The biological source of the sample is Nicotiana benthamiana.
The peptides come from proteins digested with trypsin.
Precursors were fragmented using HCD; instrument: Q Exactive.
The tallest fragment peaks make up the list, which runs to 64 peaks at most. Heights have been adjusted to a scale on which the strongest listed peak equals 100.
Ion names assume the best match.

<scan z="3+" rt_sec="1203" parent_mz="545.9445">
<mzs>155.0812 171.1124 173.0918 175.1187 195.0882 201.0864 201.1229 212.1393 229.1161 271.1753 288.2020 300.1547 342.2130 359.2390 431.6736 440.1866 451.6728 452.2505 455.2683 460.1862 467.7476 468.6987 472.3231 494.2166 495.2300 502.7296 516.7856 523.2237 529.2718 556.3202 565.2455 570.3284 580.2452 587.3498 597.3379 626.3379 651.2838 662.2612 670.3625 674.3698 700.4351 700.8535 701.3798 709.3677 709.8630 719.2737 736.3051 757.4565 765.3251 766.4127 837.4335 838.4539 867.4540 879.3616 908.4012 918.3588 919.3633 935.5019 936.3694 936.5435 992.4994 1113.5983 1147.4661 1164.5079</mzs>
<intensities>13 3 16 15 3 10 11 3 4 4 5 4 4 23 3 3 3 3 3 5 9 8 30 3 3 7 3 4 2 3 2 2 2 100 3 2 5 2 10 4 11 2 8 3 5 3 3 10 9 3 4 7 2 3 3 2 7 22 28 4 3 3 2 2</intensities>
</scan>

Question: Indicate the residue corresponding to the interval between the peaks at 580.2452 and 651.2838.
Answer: Subtraction gives 71.0386, which matches the residue mass of alanine (A) (71.0371).

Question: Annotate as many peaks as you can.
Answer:
  175.12 y1
  288.20 y2
  359.24 y3
  472.32 y4
  587.35 y5
  700.44 y6
  757.46 y7
  1113.60 y11
  201.09 b2
  523.22 b5
  580.25 b6
  651.28 b7
  765.33 b8
  879.36 b9
  440.19 b9++
  468.70 b10++
  1164.51 b12
  271.18 y2-NH3
  342.21 y3-NH3
  570.33 y5-NH3
  709.37 y14-H2O++
  709.86 y14-NH3++
  431.67 b9-NH3++
  919.36 b10-NH3
  460.19 b10-NH3++
  1147.47 b12-NH3
  173.09 a2
  495.23 a5
  171.11 int GI
  195.09 int GH
  201.12 int ID-CO
  229.12 int ID
  300.15 int DIA

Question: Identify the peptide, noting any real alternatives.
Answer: AEQGHGANNGIDIAIR (confidence 99%)

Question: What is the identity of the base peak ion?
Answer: For m/z 587.3498, the assignment is y5: the last 5 residues (DIAIR), charge 1+.

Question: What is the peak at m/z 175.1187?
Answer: The peak at m/z 175.1187 is the ion y1, which here means the last residue (R), charge 1+.

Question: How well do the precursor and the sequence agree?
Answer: Compared with the calculated m/z (545.9448), the error amounts to -0.5 ppm.